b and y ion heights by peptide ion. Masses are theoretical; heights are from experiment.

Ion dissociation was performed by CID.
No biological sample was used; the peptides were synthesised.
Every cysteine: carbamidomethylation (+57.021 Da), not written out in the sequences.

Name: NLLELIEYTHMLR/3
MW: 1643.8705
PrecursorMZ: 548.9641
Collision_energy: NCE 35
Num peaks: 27
175.119 19 y1+
210.125 1 y3++
228.134 75 b2+
278.655 8 y4++
288.203 12 y2+
329.179 7 y5++
341.218 60 b3+
410.710 19 y6++
419.243 10 y3+
470.261 22 b4+
475.232 40 y7++
556.302 2 y4+
583.345 10 b5+
588.316 84 y9++
613.824 2 b10++
652.837 308 y10++
657.350 5 y5+
679.345 9 b11++
696.429 23 b6+
709.379 999 y11++
765.921 23 y12++
820.413 2 y6+
825.472 3 b7+
949.456 2 y7+
988.535 1 b8+
1062.540 1 y8+
1089.583 1 b9+

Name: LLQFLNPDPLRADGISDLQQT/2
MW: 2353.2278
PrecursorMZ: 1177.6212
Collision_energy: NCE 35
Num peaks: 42
355.234 55 b3+
376.183 86 y3+
489.267 69 y4+
502.302 104 b4+
602.302 34 y11++
604.294 45 y5+
615.386 223 b5+
654.377 15 b11++
691.326 184 y6+
707.370 16 y13++
729.429 449 b6+
747.409 10 b13++
764.884 28 y14++
804.410 58 y7+
813.410 35 y15++
826.482 47 b7+
832.462 59 b15++
861.431 218 y8+
870.432 67 y16++
926.974 65 y17++
933.491 60 b17++
941.509 281 b8+
976.458 204 y9+
990.033 86 b18++
1038.562 60 b9+
1047.495 222 y10+
1064.537 261 y19++
1151.646 221 b10+
1203.596 222 y11+
1307.747 301 b11+
1378.784 253 b12+
1413.733 588 y13+
1493.811 484 b13+
1528.760 74 y14+
1550.833 67 b14+
1625.813 999 y15+
1663.917 902 b15+
1739.856 499 y16+
1750.949 166 b16+
1852.940 53 y17+
1865.976 125 b17+
1979.060 248 b18+

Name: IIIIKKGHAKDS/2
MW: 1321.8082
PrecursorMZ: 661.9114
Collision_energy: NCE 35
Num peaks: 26
227.175 236 b2+
340.259 247 b3+
349.172 68 y3+
355.270 26 b6++
383.781 16 b7++
420.209 72 y4+
435.743 31 y8++
453.344 90 b4+
492.285 90 y9++
548.827 999 y10++
551.877 675 b10++
557.268 137 y5+
581.438 38 b5+
605.369 204 y11++
609.390 665 b11++
614.289 538 y6+
709.533 89 b6+
742.384 341 y7+
766.555 72 b7+
870.479 390 y8+
903.614 104 b8+
974.651 153 b9+
983.563 394 y9+
1096.647 315 y10+
1102.746 11 b10+
1217.773 6 b11+

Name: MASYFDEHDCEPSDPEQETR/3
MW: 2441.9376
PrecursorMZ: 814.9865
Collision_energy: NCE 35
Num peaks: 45
267.138 1 y4++
276.167 39 y2+
290.117 24 b3+
331.659 1 y5++
380.185 126 y6++
405.209 36 y3+
437.699 28 y7++
453.180 14 b4+
481.215 3 y8++
529.741 999 y9++
533.268 77 y4+
548.706 5 b9++
594.262 41 y10++
600.249 26 b5+
628.721 37 b10++
662.310 37 y5+
674.278 29 y11++
693.242 361 b11++
715.276 36 b6+
731.791 11 y12++
741.769 370 b12++
759.363 784 y6+
785.285 98 b13++
800.321 41 y13++
842.798 486 b14++
844.318 17 b7+
864.842 119 y14++
874.390 159 y7+
955.846 25 b16++
961.422 98 y8+
981.377 20 b8+
1019.875 49 b17++
1058.475 469 y9+
1077.421 283 y17++
1084.396 69 b18++
1096.404 43 b9+
1134.920 36 b19++
1187.517 28 y10+
1256.435 48 b10+
1347.548 4 y11+
1385.477 431 b11+
1462.575 5 y12+
1482.530 26 b12+
1569.562 8 b13+
1684.589 50 b14+

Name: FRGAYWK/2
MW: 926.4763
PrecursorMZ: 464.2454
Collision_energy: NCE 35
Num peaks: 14
147.113 107 y1+
216.621 2 b4++
284.150 7 y4++
298.153 59 b5++
304.177 42 b2+
333.192 130 y2+
361.198 5 b3+
391.193 58 b6++
432.235 63 b4+
496.255 25 y3+
567.293 58 y4+
595.299 533 b5+
624.314 98 y5+
781.378 999 b6+

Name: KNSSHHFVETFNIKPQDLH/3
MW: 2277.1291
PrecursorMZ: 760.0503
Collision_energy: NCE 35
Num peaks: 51
243.145 5 b2+
269.161 141 y2+
305.153 2 y5++
330.177 5 b3+
346.167 4 b6++
369.201 8 y6++
384.188 18 y3+
417.209 5 b4+
419.701 20 b7++
425.743 3 y7++
469.236 66 b8++
482.764 27 y8++
512.246 6 y4+
533.757 48 b9++
554.268 54 b5+
556.298 22 y9++
606.822 74 y10++
609.299 319 y5+
657.815 69 b11++
671.344 32 y11++
691.327 67 b6+
714.836 216 b12++
720.878 49 y12++
737.394 193 y6+
771.378 201 b13++
794.412 47 y13++
835.426 130 b14++
838.395 55 b7+
850.478 60 y7+
862.941 91 y14++
937.464 59 b8+
947.982 38 b16++
964.521 91 y8+
974.987 30 y16++
1005.495 999 b17++
1018.503 91 y17++
1062.037 736 b18++
1066.506 99 b9+
1075.524 127 y18++
1111.589 25 y9+
1167.554 16 b10+
1212.637 27 y10+
1314.623 30 b11+
1341.680 15 y11+
1428.666 15 b12+
1440.748 10 y12+
1541.750 43 b13+
1587.817 4 y13+
1669.844 9 b14+
1724.875 1 y14+
1894.956 1 b16+